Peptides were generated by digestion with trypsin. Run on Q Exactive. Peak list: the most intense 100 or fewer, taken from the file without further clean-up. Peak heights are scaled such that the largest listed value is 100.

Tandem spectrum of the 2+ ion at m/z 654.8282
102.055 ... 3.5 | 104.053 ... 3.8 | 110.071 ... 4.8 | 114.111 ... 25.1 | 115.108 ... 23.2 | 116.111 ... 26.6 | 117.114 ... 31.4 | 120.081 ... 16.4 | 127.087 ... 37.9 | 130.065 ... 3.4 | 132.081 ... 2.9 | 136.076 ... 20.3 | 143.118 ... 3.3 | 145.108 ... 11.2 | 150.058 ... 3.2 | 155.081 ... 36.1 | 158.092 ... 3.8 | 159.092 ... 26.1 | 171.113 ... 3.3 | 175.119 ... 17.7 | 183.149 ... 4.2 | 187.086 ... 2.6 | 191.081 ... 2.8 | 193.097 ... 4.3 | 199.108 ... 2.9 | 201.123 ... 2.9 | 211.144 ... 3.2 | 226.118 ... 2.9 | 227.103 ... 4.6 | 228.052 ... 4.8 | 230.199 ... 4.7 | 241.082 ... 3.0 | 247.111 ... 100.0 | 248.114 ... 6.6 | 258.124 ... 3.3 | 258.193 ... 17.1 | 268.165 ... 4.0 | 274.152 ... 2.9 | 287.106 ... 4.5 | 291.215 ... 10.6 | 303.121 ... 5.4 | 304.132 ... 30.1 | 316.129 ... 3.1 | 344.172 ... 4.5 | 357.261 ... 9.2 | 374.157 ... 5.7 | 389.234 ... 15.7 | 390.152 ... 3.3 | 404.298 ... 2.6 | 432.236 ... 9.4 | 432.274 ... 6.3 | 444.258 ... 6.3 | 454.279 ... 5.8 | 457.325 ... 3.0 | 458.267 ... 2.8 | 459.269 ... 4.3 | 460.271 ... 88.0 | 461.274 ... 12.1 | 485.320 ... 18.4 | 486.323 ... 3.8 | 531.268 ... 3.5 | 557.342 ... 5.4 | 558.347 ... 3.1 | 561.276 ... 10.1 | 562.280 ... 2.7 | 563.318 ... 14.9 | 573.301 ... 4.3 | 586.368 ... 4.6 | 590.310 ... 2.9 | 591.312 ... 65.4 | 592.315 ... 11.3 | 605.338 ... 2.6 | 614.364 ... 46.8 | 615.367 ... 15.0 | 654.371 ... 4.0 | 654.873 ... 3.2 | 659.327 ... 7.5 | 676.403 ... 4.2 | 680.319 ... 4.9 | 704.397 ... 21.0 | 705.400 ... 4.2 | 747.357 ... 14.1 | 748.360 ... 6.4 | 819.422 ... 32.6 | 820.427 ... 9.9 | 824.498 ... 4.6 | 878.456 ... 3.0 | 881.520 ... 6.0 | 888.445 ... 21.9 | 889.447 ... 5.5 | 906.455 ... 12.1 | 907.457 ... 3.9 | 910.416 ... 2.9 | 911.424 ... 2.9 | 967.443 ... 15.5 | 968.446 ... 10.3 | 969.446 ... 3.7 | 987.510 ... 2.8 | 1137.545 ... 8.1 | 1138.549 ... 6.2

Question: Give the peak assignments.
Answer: 150.06 is y1 +M | 247.11 is y2 +P | 304.13 is y3 +G | 258.19 is b1 +[iTRAQ4plex]-L | 389.23 is b2 +M | 460.27 is b3 +A | 591.31 is b4 +M | 704.40 is b5 +I | 819.42 is b6 +D | 906.46 is b7 +S | 573.30 is b4-H2O | 888.45 is b7-H2O | 987.51 is b8-H2O | 230.20 is a1 | 432.27 is a3 | 563.32 is a4 | 676.40 is a5 | 878.46 is a7 | 127.09 is int(GP-CO) | 155.08 is int(GP) | 104.05 is immonium M | 145.11 is intact tag | 114.11 is reporter | 115.11 is reporter | 116.11 is reporter | 117.11 is reporter | 248.11 is y2 13C | 461.27 is b3 13C | 592.32 is b4 13C | 705.40 is b5 13C | 820.43 is b6 13C | 889.45 is b7-H2O 13C | 907.46 is b7 13C

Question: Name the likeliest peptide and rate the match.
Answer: [iTRAQ4plex]-LMAMIDSVGPM
ID confidence: 99%

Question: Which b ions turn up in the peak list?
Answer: b1, b2, b3, b4, b5, b6 and b7.